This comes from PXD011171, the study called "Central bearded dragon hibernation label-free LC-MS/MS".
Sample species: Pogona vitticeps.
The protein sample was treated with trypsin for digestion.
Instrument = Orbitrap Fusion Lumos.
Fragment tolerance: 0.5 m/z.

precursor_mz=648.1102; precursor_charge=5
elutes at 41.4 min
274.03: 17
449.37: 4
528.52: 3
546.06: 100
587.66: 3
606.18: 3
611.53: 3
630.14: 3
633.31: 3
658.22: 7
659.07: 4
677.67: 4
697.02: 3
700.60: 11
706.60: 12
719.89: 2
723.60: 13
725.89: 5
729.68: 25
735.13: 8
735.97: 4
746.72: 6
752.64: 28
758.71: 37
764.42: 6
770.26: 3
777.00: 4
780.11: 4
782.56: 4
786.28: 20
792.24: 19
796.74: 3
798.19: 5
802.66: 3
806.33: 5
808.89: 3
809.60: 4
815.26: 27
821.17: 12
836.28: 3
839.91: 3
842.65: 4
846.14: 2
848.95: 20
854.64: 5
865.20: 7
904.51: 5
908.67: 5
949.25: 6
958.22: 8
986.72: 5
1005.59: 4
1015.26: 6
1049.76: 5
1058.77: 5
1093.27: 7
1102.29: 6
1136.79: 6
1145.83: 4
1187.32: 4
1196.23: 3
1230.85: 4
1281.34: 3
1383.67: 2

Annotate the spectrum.
735.13 -> b21+++, 904.51 -> b8+, 1005.59 -> b9+, 1196.23 -> b23++, 1383.67 -> b12+

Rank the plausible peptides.
SRTIESTETYSQHAHSVGGSSSTSTIPIC(cam)R
ID confidence: confident, 99%

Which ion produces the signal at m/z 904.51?
m/z 904.51 is b8+: the first 8 residues (SRTIESTE), charge 1+.